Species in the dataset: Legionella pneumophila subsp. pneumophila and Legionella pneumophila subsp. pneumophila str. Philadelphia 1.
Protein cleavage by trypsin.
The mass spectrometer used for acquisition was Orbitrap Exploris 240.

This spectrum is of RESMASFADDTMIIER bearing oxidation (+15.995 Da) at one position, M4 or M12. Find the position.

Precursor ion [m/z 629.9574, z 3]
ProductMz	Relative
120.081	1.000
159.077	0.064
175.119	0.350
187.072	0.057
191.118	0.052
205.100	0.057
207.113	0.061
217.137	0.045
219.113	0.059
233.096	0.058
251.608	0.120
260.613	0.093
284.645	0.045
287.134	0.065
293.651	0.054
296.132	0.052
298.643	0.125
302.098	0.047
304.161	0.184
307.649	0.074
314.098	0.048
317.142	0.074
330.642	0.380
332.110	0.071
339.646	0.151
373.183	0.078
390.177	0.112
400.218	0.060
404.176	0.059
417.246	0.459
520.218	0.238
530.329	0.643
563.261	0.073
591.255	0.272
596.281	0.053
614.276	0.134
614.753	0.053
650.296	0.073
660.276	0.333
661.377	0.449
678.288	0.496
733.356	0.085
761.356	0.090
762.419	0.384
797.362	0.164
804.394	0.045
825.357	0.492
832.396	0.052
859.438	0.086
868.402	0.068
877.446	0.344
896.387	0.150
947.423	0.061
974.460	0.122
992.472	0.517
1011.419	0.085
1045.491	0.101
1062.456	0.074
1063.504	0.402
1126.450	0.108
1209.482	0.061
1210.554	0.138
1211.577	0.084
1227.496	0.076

The modified residue is M4: RESM(ox)ASFADDTMIIER. On the basis of b6+ at 678.288, b7+ at 825.357 and y8+ at 992.472, the site that fits is M4, not M12.

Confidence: very strong, 99%
Fragment annotation:
175.119 → y1+ +R
304.161 → y2+ +E
417.246 → y3+ +I
530.329 → y4+ +I
661.377 → y5+ +M
762.419 → y6+ +T
877.446 → y7+ +D
992.472 → y8+ +D
1063.504 → y9+ +A
373.183 → b3+ +RES
520.218 → b4+ +M(ox)
260.613 → b4++
591.255 → b5+ +A
296.132 → b5++
678.288 → b6+ +S
339.646 → b6++
825.357 → b7+ +F
896.387 → b8+ +A
1011.419 → b9+ +D
1126.450 → b10+ +D
1227.496 → b11+ +T
287.134 → y2-NH3+
400.218 → y3-NH3+
859.438 → y7-H2O+
974.460 → y8-H2O+
1045.491 → y9-H2O+
251.608 → b4-H2O++
660.276 → b6-H2O+
330.642 → b6-H2O++
761.356 → b7-CH4SO+
404.176 → b7-H2O++
832.396 → b8-CH4SO+
947.423 → b9-CH4SO+
1062.456 → b10-CH4SO+
1209.482 → b11-H2O+
563.261 → a5+
650.296 → a6+
797.362 → a7+
868.402 → a8+
159.077 → int(AS)
187.072 → int(AD)
191.118 → int(FA-CO)
205.100 → int(TM-CO)
219.113 → int(FA)
233.096 → int(TM)
302.098 → int(ADD)
314.098 → int(DDT-H2O)
332.110 → int(DDT)
120.081 → F immonium